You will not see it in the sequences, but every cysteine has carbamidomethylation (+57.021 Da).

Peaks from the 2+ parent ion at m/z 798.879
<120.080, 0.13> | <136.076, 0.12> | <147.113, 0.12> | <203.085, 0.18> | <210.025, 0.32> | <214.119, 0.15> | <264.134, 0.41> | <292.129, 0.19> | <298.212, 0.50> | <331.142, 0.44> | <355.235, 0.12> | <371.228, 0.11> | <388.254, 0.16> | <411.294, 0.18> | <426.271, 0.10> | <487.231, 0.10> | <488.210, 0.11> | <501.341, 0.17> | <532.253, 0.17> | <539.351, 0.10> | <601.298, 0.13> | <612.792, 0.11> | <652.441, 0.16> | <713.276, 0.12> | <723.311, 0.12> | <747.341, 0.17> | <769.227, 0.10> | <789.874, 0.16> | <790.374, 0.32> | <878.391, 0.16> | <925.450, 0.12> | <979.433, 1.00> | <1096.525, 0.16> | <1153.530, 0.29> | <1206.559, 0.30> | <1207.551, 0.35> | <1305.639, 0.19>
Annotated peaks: 979.43: y8; 264.13: a2; 790.37: p-NH3²⁺; 1206.56: y10; 292.13: b2; 1305.64: y11; 747.34: y6; 532.25: y4; 789.87: p-H2O²⁺; 878.39: y7; 214.12: internal VN; 601.30: b5-NH3; 136.08: imm Y; 488.21: b4-NH3; 487.23: b4-H2O
Assignment: QYVNITMQSPMER (very strong)
Theoretical neutral mass: 1595.7436 Da | Backbone bonds with an ion: 6 of 12 | Protein match: Vitellogenin-2 (vit-2, P05690) | Location: 1265-1277 | Protein's organism: Caenorhabditis elegans | Measured neutral mass: 1595.743 Da

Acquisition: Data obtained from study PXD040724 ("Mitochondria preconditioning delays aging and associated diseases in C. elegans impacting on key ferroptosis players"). Organism of origin: Caenorhabditis elegans. Sample details: material: whole worms; extract: tryptic digest of worm lysate. Protease for the digest: trypsin. Instrument = Q Exactive.